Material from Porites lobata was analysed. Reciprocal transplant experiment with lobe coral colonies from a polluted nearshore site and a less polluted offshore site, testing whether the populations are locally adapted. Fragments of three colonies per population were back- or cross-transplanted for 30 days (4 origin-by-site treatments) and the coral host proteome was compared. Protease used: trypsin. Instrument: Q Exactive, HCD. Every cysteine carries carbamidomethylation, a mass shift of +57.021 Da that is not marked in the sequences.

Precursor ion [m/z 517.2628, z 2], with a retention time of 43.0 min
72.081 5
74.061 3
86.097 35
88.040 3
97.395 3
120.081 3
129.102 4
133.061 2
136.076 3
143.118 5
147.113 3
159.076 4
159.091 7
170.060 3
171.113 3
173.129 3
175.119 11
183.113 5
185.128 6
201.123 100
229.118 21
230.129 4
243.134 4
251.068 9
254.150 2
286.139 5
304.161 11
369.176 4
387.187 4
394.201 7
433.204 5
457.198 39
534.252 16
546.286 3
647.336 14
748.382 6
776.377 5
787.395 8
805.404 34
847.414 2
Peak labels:
m/z 201.123: a2
m/z 86.097: immonium L/I
m/z 805.404: y7
m/z 229.118: b2
m/z 534.252: y4
m/z 647.336: y5
m/z 304.161: y2
m/z 175.119: y1
m/z 787.395: y7-18
m/z 394.201: y7-18(2+)
m/z 748.382: y6
m/z 143.118: internal LG-28
m/z 433.204: y3
m/z 286.139: b3
m/z 369.176: b4-18
m/z 387.187: b4
m/z 159.076: internal GT
m/z 88.040: a1
m/z 74.061: immonium T
m/z 171.113: internal LG
Match: DLGTLTEER
Estimated probability: 99%
Molecular formula: C42H72N12O18
Calculated monoisotopic mass: 1032.5088 Da
Precursor error: +2.2 ppm
Backbone bonds with an ion: 7 of 8
From protein: Alpha-actinin (PLOB_00047588, A0ABN8PTB9)
Residues: 482-490
Taxon: Porites lobata
Neutral mass: 1032.511 Da
Order taken from the database: D1-L2